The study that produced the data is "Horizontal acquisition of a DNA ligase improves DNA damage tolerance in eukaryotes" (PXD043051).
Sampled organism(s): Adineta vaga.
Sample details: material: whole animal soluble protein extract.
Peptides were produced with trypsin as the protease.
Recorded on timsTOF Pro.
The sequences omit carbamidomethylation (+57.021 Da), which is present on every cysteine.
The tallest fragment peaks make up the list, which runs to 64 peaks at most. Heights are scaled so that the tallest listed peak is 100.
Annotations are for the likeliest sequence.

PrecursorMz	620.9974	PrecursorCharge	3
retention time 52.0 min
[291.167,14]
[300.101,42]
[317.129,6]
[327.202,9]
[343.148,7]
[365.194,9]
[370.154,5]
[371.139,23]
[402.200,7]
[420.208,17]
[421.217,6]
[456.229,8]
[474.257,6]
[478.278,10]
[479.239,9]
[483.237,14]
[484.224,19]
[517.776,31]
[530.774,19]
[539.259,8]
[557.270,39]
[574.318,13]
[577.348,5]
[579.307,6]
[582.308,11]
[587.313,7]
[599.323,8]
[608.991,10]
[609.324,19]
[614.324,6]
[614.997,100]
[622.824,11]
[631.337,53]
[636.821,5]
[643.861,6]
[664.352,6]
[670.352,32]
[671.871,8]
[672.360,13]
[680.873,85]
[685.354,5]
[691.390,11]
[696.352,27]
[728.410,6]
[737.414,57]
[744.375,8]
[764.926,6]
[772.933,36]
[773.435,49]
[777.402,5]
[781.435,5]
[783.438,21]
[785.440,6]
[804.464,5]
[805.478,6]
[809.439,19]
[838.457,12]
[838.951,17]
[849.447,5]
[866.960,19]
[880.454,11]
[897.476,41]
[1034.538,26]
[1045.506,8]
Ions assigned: 291.167: y3; 420.208: y4; 557.270: y5; 670.352: y6; 783.438: y7; 897.476: y8; 1034.538: y9; 517.776: y9++; 574.318: y10++; 631.337: y11++; 680.873: y12++; 737.414: y13++; 772.933: y14++; 838.457: y15++; 866.960: y16++; 317.129: b3; 402.200: y4-H2O; 539.259: y5-H2O; 880.454: y8-NH3; 622.824: y11-NH3++; 671.871: y12-H2O++; 672.360: y12-NH3++; 728.410: y13-H2O++; 300.101: b3-NH3; 370.154: b4-H2O; 371.139: b4-NH3; 483.237: b5-H2O; 484.224: b5-NH3; 582.308: b6-H2O; 696.352: b7-H2O; 809.439: b8-H2O; 530.774: b10-H2O++; 587.313: b11-H2O++; 643.861: b12-H2O++; 777.402: b14-NH3++; 614.997: parent-H2O+++; 327.202: int(LVN); 365.194: int(NIH); 478.278: int(IHNI); 479.239: int(NIHN); 773.435: y14++ M+1
Shortlist:
- QGMALVNIHNILHEGSK, 99%
Mods: none
Theoretical neutral mass: 1859.9676 Da
Matched intensity: 85%
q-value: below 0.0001
Neutral mass: 1859.970 Da